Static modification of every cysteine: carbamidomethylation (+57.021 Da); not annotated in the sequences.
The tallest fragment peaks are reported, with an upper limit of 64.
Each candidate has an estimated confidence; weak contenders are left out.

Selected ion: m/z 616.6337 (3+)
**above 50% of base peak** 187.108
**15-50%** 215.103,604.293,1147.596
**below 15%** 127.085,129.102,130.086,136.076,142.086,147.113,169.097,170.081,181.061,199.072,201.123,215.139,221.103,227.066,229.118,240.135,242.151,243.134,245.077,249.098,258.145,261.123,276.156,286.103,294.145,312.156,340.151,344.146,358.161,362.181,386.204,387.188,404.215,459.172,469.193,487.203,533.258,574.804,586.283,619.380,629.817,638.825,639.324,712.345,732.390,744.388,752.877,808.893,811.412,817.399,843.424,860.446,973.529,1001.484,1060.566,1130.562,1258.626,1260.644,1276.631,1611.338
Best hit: DVEDLESSLQKAEQEK (0.99)
Modifications: none; Error: -0.2 ppm; Cleavages seen: 14 of 15; Measured neutral mass: 1846.879 Da; Order not fixed by the main ion series: D1-V2
Fragment matches:
y(1)-H2O 129.102
y(1)-NH3 130.086
y(1) 147.113
a(2) 187.108
int SL 201.123
b(2) 215.103
int LE-CO 215.139
int ED-H2O 227.066
int VE 229.118
int LQ 242.151
int LE 243.134
int ED 245.077
y(2)-H2O 258.145
y(2) 276.156
int EDL-H2O 340.151
b(3) 344.146
int EDL 358.161
y(3)-H2O 386.204
y(3)-NH3 387.188
y(3) 404.215
b(4) 459.172
int EDLE 487.203
y(4) 533.258
y(5)-H2O 586.283
y(5) 604.293
y(11)-H2O²⁺ 629.817
y(11)²⁺ 638.825
y(6) 732.390
y(13)²⁺ 752.877
y(14)-NH3²⁺ 808.893
y(14)²⁺ 817.399
y(7)-NH3 843.424
y(7) 860.446
y(8) 973.529
y(9) 1060.566
y(10)-NH3 1130.562
y(10) 1147.596
y(11)-H2O 1258.626
y(11) 1276.631

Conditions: The sample was obtained from Schistosoma mansoni. Recorded for this sample: material: esophageal fragment; time: adult, 45 days after mouse infection. Digestion: trypsin.